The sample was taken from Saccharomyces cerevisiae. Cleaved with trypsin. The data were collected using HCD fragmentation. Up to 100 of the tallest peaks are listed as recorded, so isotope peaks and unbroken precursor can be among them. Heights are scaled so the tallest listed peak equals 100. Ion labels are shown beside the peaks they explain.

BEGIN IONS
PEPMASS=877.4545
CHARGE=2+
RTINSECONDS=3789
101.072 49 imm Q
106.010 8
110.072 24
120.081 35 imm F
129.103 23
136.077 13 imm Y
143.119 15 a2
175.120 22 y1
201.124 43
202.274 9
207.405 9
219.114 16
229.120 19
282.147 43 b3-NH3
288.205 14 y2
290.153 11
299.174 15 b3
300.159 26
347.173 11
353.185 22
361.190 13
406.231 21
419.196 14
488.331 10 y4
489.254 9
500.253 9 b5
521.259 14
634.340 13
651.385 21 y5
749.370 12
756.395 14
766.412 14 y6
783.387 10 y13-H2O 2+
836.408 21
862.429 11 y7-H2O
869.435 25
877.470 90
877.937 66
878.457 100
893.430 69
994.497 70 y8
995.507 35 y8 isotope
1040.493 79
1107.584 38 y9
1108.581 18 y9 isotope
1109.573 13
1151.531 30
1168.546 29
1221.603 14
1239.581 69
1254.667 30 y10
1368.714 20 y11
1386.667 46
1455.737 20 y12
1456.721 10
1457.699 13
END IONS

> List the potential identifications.
GLQSNFINNDYSLLR
Confidence: 0.99
Other contenders: none in contention

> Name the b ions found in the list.
b3 and b5.

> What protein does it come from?
Ethanol acetyltransferase 1 (EAT1, P53208), residues 273 to 287.